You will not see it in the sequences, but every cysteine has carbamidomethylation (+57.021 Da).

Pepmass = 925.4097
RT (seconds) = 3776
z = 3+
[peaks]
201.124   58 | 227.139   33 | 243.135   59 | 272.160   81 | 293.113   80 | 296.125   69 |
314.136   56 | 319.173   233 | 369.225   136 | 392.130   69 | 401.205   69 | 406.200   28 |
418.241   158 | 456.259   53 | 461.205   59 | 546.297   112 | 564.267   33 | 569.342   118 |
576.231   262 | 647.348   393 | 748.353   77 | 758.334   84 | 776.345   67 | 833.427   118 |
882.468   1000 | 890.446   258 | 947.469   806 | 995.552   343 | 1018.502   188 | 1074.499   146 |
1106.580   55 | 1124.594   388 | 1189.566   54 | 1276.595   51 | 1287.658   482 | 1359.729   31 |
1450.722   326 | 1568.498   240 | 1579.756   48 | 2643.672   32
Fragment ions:
319.173 y3
418.241 y4
546.297 y5
647.348 y6
833.427 y7
890.446 y8
947.469 y9
1018.502 y10
1189.566 y12
1276.595 y13
201.124 b2
776.345 b7
758.334 b7-H2O
748.353 a7
296.125 int(PSE-H2O)
314.136 int(PSE)
406.200 int(LYE)
461.205 int(PSEF)
576.231 int(PSEFD)
Interpretation: TVPSEFDSLYEDDSGNAGGWTQVGSR (90%)
Calculated mass: 2773.2103 Da; Error: -1.1 ppm; Matched intensity: 45%; Cleavages seen: 12 of 25; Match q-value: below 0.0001; Precursor neutral mass: 2773.207 Da; Residues the ladder does not order: T1-V2, P3-D7, S8-D13, G15-N16, G24-R26

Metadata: The origin of the sample is Schistosoma mansoni. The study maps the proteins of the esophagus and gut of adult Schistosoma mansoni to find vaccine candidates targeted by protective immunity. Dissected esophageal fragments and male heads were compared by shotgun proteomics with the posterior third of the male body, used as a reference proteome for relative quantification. Experimental condition: material: esophageal fragment; time: adult, 45 days after mouse infection. Digestion enzyme: trypsin.